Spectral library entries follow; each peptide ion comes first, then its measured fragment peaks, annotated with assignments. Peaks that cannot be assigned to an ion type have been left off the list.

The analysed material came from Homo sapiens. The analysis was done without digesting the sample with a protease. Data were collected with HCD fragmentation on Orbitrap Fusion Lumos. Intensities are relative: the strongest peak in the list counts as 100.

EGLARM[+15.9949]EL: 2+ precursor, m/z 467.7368
132.102/40.58% = y1+
169.061/24.83% = b2-H2O+
187.071/24.06% = b2+
243.134/26.07% = y2-H2O+
255.144/13.23% = b5-H2O++
282.145/34.79% = b3-H2O+
328.663/17.30% = b6-H2O++
374.705/9.03% = y6++
433.184/23.62% = internal RM[+15.9949]E
500.285/27.29% = y4-CH4SO+
504.223/20.75% = internal ARM[+15.9949]E
509.283/76.71% = b5-H2O+
546.270/13.61% = y4-H2O+
564.281/49.22% = y4+
571.320/53.91% = y5-CH4SO+
617.308/21.31% = y5-H2O+
635.318/100.00% = y5+
656.319/46.24% = b6-H2O+
684.405/16.00% = y6-CH4SO+
739.374/8.20% = b7-CH4SO+
741.428/10.18% = y7-CH4SO+
748.403/21.20% = y6+
785.361/80.66% = b7-H2O+
803.370/13.64% = b7+
805.421/18.47% = y7+
Confidence: 99%